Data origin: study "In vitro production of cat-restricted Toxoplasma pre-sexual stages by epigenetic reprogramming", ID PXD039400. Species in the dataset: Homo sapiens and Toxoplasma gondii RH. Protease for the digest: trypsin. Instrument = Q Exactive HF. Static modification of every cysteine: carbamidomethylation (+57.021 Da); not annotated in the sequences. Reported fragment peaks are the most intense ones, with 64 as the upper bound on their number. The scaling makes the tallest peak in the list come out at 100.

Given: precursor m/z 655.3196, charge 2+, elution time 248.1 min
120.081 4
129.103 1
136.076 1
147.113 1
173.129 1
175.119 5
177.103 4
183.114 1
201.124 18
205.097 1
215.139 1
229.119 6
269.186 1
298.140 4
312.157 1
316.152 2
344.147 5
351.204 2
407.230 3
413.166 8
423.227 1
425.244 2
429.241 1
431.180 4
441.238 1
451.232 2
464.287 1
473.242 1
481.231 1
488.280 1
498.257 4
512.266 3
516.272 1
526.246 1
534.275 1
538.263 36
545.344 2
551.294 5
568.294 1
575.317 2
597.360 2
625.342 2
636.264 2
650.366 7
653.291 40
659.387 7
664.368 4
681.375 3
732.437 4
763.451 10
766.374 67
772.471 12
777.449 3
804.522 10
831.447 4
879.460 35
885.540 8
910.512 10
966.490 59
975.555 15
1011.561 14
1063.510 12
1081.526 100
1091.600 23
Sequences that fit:
1. DLDSLLDSFER: 99%
PTMs: none
Monoisotopic mass: 1308.6198 Da
Precursor mass error: +3.7 ppm
Explained intensity: 68%
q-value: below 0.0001
From protein: deoxyhypusine synthase (BN1205_061760, B6KM84)
Explained peaks:
1081.526 y9
766.374 y6
966.490 y8
653.291 y5
538.263 y4
879.460 y7
201.124 a2
1063.510 y9-H2O
413.166 b4-H2O
229.119 b2
175.119 y1
344.147 b3
431.180 b4
120.081 imm(F)
636.264 y5-NH3
451.232 y3
316.152 a3
526.246 b5-H2O